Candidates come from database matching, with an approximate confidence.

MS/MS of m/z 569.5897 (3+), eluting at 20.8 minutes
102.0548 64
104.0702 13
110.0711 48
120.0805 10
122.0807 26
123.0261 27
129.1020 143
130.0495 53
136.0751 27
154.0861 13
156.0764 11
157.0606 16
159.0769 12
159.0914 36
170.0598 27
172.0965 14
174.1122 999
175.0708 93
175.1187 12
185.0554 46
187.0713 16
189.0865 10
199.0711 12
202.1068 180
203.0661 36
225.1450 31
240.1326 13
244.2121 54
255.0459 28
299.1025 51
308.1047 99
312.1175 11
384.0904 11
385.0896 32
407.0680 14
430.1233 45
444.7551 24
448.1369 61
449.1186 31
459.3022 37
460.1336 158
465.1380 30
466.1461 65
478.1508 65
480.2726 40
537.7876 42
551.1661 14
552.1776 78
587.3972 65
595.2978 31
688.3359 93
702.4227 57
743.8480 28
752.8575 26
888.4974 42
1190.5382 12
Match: DSEGEDDAWDKGRKV
Probability: 0.99
Other contenders: nothing close
Modified residues: none; Chemical formula: C70H107N21O29; Calculated mass: 1705.7544 Da; Intensity explained: 23%; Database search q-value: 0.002; Species: Diaphorina citri; Precursor neutral mass: 1705.747 Da
Fragment matches:
mz,ion
102.0548,imm(E)
159.0914,imm(W)
175.0708,a_2
185.0554,b_2-H2O
203.0661,b_2
444.7551,y_7++
459.3022,y_4
480.2726,y_8++
537.7876,y_9++
587.3972,y_5
595.2978,y_10++
688.3359,y_12++
702.4227,y_6
743.8480,y_13-H2O++
752.8575,y_13++
888.4974,y_7

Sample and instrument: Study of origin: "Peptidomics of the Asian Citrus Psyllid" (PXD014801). Sample species: Diaphorina citri. The analysis was done without digesting the sample with a protease. Recorded on Orbitrap Fusion Lumos.